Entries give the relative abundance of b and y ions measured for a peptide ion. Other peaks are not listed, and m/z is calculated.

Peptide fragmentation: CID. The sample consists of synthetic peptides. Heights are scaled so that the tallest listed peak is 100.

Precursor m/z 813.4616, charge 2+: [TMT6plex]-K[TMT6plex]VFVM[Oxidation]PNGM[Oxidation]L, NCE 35
279.137  2 <y2>
336.159  1 <y3>
540.338  25 <b5^2>
547.254  53 <y5>
587.428  22 <b1>
588.864  5 <b6^2>
645.886  38 <b7^2>
674.397  43 <b8^2>
686.497  22 <b2>
694.290  21 <y6>
747.914  98 <b9^2>
793.358  3 <y7>
833.565  20 <b3>
932.633  69 <b4>
940.427  6 <y8>
1039.495  5 <y9>
1079.669  100 <b5>
1290.764  3 <b7>
1347.786  2 <b8>

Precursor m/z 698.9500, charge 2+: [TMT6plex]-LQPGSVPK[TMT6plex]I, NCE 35
343.254  53 <b1>
386.760  1 <y5^2>
415.271  1 <y6^2>
471.313  93 <b2>
489.360  4 <y2>
527.827  8 <y8^2>
568.366  16 <b3>
586.413  78 <y3>
625.387  8 <b4>
633.403  62 <b8^2>
712.419  11 <b5>
772.513  4 <y5>
811.488  22 <b6>
829.534  6 <y6>
908.540  2 <b7>
926.587  100 <y7>
1054.646  11 <y8>

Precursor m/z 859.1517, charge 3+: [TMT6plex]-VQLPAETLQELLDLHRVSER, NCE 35
304.162  1 <y2>
329.239  20 <b1>
391.194  7 <y3>
392.215  5 <y6^2>
448.757  84 <y7^2>
457.297  49 <b2>
490.262  16 <y4>
506.270  6 <y8^2>
562.812  4 <y9^2>
570.381  54 <b3>
619.354  23 <y10^2>
646.363  4 <y5>
667.434  3 <b4>
683.875  3 <y11^2>
738.471  17 <b5>
747.905  5 <y12^2>
783.422  5 <y6>
804.447  9 <y13^2>
867.514  20 <b6>
896.506  31 <y7>
919.492  4 <y15^2>
955.010  8 <y16^2>
965.546  7 <b15^2>
968.561  21 <b7>
1003.537  100 <y17^2>
1011.533  7 <y8>
1043.597  21 <b16^2>
1060.079  32 <y18^2>
1081.646  20 <b8>
1093.131  8 <b17^2>
1124.617  46 <y9>
1136.647  6 <b18^2>
1201.168  37 <b19^2>
1209.704  45 <b9>
1237.701  3 <y10>
1338.747  9 <b10>
1451.831  4 <b11>
1564.915  3 <b12>
1679.942  26 <b13>
1793.026  2 <b14>

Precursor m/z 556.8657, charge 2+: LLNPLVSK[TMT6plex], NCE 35
227.175  13 <b2>
341.218  35 <b3>
376.276  31 <y1>
386.760  28 <y5^2>
438.271  4 <b4>
443.782  69 <y6^2>
463.308  100 <y2>
500.324  6 <y7^2>
551.355  7 <b5>
562.376  11 <y3>
650.424  46 <b6>
675.460  6 <y4>
737.456  11 <b7>
772.513  85 <y5>
886.556  11 <y6>

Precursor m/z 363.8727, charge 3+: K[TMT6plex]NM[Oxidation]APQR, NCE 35
152.092  3 <y2^2>
175.119  4 <y1>
200.619  8 <y3^2>
236.137  3 <y4^2>
236.658  1 <b2^2>
303.178  2 <y2>
309.655  40 <y5^2>
345.694  100 <b4^2>
394.220  3 <b5^2>
400.230  43 <y3>
458.250  6 <b6^2>
471.267  20 <y4>
472.308  16 <b2>
618.303  2 <y5>

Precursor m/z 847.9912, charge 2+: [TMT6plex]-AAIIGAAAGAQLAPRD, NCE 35
301.207  14 <b1>
372.244  24 <b2>
387.199  8 <y3>
414.222  3 <y8^2>
458.236  5 <y4>
485.328  31 <b3>
571.320  3 <y5>
598.413  21 <b4>
605.831  3 <y13^2>
655.434  17 <b5>
662.373  4 <y14^2>
697.891  3 <y15^2>
699.378  9 <y6>
726.471  22 <b6>
770.416  9 <y7>
781.472  100 <b15^2>
797.508  25 <b7>
827.437  18 <y8>
868.545  12 <b8>
898.474  13 <y9>
925.567  8 <b9>
969.511  13 <y10>
996.604  6 <b10>
1040.548  11 <y11>
1097.570  50 <y12>
1124.662  6 <b11>
1210.654  35 <y13>
1237.747  8 <b12>
1308.784  12 <b13>
1323.738  12 <y14>
1394.775  12 <y15>

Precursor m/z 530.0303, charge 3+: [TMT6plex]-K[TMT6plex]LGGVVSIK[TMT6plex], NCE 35
294.218  13 <b1^2>
350.760  11 <b2^2>
376.276  34 <y1>
379.270  11 <b3^2>
407.781  32 <b4^2>
416.279  2 <y6^2>
457.315  100 <b5^2>
489.360  24 <y2>
501.331  4 <y8^2>
506.850  60 <b6^2>
550.366  44 <b7^2>
576.392  65 <y3>
587.428  4 <b1>
606.908  9 <b8^2>
675.460  38 <y4>
700.512  2 <b2>
757.534  2 <b3>
774.529  5 <y5>
814.555  2 <b4>
831.550  4 <y6>
888.572  8 <y7>
913.624  5 <b5>
1001.656  5 <y8>
1012.692  4 <b6>
1099.724  1 <b7>

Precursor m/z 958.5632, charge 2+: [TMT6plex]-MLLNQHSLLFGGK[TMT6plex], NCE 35
361.211  39 <b1>
376.276  17 <y1>
433.297  17 <y2>
474.295  53 <b2>
475.797  8 <y7^2>
483.773  2 <b6^2>
490.319  66 <y3>
527.289  5 <b7^2>
544.327  1 <y8^2>
583.831  2 <b8^2>
587.379  46 <b3>
608.356  1 <y9^2>
637.387  100 <y4>
640.373  4 <b9^2>
665.377  1 <y10^2>
701.422  51 <b4>
713.908  3 <b10^2>
721.919  3 <y11^2>
742.418  2 <b11^2>
750.471  74 <y5>
770.929  4 <b12^2>
778.462  21 <y12^2>
829.480  80 <b5>
863.555  53 <y6>
950.587  69 <y7>
966.539  22 <b6>
1053.571  43 <b7>
1087.646  94 <y8>
1166.655  43 <b8>
1215.705  21 <y9>
1279.739  66 <b9>
1329.748  56 <y10>
1426.808  46 <b10>
1442.832  29 <y11>
1483.829  9 <b11>
1540.851  9 <b12>
1555.916  24 <y12>

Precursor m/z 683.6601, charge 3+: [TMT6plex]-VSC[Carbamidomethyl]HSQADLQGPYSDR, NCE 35
329.239  3 <b1>
357.184  7 <b4^2>
377.178  3 <y3>
400.700  14 <b5^2>
416.271  3 <b2>
464.729  22 <b6^2>
500.248  24 <b7^2>
525.746  3 <y9^2>
540.241  5 <y4>
557.761  100 <b8^2>
576.301  10 <b3>
614.303  36 <b9^2>
625.294  5 <y11^2>
637.294  19 <y5>
668.810  16 <y12^2>
694.315  47 <y6>
706.843  14 <b11^2>
713.360  17 <b4>
737.339  2 <y13^2>
755.370  5 <b12^2>
800.392  7 <b5>
822.374  24 <y7>
836.901  3 <b13^2>
860.871  2 <y15^2>
880.417  3 <b14^2>
928.451  5 <b6>
935.458  21 <y8>
937.931  14 <b15^2>
1050.485  16 <y9>
1121.522  12 <y10>
1227.599  2 <b9>
1249.581  3 <y11>
1336.613  2 <y12>

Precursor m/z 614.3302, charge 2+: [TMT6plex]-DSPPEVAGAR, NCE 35
175.119  3 <y1>
246.156  3 <y2>
303.178  4 <y3>
345.197  64 <b1>
374.215  7 <y4>
398.719  2 <y8^2>
432.229  47 <b2>
442.235  2 <y9^2>
473.283  66 <y5>
529.282  11 <b3>
602.326  8 <y6>
626.335  3 <b4>
699.378  16 <y7>
755.377  72 <b5>
796.431  85 <y8>
854.446  29 <b6>
883.463  100 <y9>
925.483  26 <b7>
982.504  13 <b8>
1053.541  27 <b9>

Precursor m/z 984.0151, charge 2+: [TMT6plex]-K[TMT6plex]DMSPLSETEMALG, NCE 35
587.428  1 <b1>
609.352  2 <b7^2>
673.873  5 <b8^2>
702.455  8 <b2>
724.397  5 <b9^2>
788.918  49 <b10^2>
833.496  2 <b3>
854.439  34 <b11^2>
889.957  100 <b12^2>
920.528  4 <b4>
946.499  37 <b13^2>
1130.664  3 <b6>
1346.739  2 <b8>
1576.829  1 <b10>